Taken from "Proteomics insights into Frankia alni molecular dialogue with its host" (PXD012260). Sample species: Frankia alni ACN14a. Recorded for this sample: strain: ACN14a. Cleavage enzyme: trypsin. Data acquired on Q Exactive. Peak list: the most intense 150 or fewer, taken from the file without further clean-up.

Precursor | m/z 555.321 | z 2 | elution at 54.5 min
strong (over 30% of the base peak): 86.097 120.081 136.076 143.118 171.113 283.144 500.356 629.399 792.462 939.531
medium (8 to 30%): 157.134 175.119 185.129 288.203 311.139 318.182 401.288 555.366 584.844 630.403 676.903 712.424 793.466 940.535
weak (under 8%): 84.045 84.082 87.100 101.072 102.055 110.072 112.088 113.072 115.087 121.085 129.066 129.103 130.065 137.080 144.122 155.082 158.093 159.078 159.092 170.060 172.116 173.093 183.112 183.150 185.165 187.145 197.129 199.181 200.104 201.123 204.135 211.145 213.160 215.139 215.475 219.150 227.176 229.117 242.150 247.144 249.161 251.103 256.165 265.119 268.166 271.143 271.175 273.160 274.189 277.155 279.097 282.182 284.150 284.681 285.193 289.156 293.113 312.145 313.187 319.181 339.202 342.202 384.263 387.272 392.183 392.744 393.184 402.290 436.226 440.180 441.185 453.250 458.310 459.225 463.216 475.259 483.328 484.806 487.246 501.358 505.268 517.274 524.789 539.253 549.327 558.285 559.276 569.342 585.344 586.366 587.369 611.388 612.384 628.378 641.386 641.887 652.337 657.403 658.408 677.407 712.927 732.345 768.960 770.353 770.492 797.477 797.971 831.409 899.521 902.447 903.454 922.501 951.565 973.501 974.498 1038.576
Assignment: AVFYEVLIR, 99%
Molecular formula: C54H84N12O13
Protein match: maltose alpha-D-glucosyltransferase (treS, Q0RDE4)
Protein positions: 62-70
Taxon: Frankia alni
Measured neutral mass: 1108.627 Da
Fragment annotation: 175.12 y1; 288.20 y2; 401.29 y3; 500.36 y4; 629.40 y5; 792.46 y6; 939.53 y7; 171.11 b2; 318.18 b3; 158.09 y1-NH3; 271.18 y2-NH3; 384.26 y3-NH3; 483.33 y4-NH3; 611.39 y5-H2O; 922.50 y7-NH3; 143.12 a2; 185.17 internal VL-CO; 199.18 internal LI-CO; 201.12 internal EV-CO; 213.16 internal VL; 219.15 internal VF-CO; 227.18 internal LI; 229.12 internal EV; 247.14 internal VF; 265.12 internal YE-CO; 283.14 internal FY-CO; 293.11 internal YE; 311.14 internal FY; 342.20 internal EVL; 392.18 internal YEV; 440.18 internal FYE; 505.27 internal YEVL; 539.25 internal VFYE; 84.05 imm. E-H2O; 86.10 imm. L/I; 102.06 imm. E; 112.09 imm. R-NH3; 120.08 imm. F; 136.08 imm. Y; 87.10 imm. L/I M+1; 121.09 imm. F M+1; 137.08 imm. Y M+1; 144.12 a2 M+1; 172.12 b2 M+1; 284.15 internal FY-CO M+1; 312.15 internal FY M+1; 393.18 internal YEV M+1; 402.29 y3 M+1; 441.19 internal FYE M+1; 501.36 y4 M+1; 630.40 y5 M+1; 793.47 y6 M+1; 940.54 y7 M+1